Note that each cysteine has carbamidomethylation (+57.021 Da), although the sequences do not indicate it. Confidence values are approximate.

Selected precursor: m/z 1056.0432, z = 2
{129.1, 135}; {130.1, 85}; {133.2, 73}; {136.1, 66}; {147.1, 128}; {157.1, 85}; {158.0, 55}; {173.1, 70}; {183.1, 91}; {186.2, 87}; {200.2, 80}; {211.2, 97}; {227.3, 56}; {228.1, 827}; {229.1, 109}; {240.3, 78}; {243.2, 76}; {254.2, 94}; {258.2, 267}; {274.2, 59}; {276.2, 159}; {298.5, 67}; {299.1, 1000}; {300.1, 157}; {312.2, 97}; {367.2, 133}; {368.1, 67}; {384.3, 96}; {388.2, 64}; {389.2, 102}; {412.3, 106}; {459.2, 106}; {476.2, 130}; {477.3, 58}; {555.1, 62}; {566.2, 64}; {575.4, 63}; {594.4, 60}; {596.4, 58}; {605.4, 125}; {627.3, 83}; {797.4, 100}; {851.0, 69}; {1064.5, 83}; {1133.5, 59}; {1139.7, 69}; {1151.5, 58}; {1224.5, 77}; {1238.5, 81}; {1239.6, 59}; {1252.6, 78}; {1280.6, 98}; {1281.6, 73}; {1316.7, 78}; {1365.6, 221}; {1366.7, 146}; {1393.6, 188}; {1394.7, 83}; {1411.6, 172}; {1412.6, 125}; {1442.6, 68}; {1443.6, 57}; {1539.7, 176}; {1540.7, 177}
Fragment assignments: -
Peptide call: none found

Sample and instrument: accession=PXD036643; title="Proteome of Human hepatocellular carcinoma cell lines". Sample from Homo sapiens. Conditions of this sample: run type: fraction series; strain: HCCLM3; material: cultured cells; health: hepatocellular carcinoma; medium: DMEM with 10% fetal bovine serum; extract: whole-cell lysate tryptic peptides, high-pH reversed-phase fractionated; fraction: 6. Proteins were cut into peptides with trypsin. Mass spectrometer Q Exactive HF, fragmentation HCD. Fragments were measured at unit resolution, so match them within 0.5 m/z.